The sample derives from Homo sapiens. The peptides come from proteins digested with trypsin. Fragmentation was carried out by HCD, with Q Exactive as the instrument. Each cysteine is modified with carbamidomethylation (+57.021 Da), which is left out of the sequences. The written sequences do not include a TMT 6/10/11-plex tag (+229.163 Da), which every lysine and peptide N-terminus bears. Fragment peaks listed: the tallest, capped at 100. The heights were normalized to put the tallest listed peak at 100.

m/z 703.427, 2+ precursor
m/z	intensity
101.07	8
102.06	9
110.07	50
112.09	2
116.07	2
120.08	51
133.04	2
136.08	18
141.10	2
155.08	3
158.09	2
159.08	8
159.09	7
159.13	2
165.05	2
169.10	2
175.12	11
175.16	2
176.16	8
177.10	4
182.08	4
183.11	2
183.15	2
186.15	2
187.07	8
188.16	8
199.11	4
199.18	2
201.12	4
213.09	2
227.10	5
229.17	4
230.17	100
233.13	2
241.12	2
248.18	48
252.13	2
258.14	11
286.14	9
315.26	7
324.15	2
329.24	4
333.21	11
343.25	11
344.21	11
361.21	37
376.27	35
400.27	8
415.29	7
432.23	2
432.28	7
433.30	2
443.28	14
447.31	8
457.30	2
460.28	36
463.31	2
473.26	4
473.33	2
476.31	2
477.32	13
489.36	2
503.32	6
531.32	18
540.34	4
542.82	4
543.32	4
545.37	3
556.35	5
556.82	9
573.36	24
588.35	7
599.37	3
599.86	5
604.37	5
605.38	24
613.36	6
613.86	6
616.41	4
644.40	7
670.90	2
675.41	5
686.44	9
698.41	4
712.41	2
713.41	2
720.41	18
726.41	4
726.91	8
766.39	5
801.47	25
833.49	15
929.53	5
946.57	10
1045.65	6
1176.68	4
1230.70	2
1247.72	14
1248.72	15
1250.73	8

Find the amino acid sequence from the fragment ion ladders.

With a charge of 2+, the precursor at m/z 703.427 amounts to 1404.839 Da as a neutral molecule.

Series: y; read from: C-terminus; start: water plus a proton (19.018):
y1 376.27: +357.25 = K(+229.16)
y2 477.32: +101.05 = T
y3 605.38: +128.06 = Q
y4 720.41: +115.03 = D
y5 833.49: +113.08 = L/I
y6 946.57: +113.08 = L/I
y7 1045.65: +99.08 = V
What is left from the last y ion to MH+: 360.20 = M with the terminal +229.16

b ladder as read from the N-terminus, with a proton (1.007) as the base:
b1 361.21: +360.20 = M with the terminal +229.16
b2 460.28: +99.07 = V
b3 573.36: +113.08 = L/I
b4 686.44: +113.08 = L/I
b5 801.47: +115.03 = D
b6 929.53: +128.06 = Q
Gap from the last b ion to MH+ - H2O: 458.31 = a gap (could be K(+229.16) + T, in either order)

Calculated mass 1404.842 Da; matched peptide MVILDQTK. Caveat: nothing in these steps tells L from I.

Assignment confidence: 99%
Assignments:
* 101.07 = imm(Q)
* 230.17 = whole tag
* 333.21 = a1
* 361.21 = b1
* 376.27 = y1
* 432.28 = a2
* 460.28 = b2
* 477.32 = y2
* 545.37 = a3
* 573.36 = b3
* 588.35 = y3-NH3
* 605.38 = y3
* 686.44 = b4
* 720.41 = y4
* 801.47 = b5
* 833.49 = y5
* 929.53 = b6
* 946.57 = y6
* 1045.65 = y7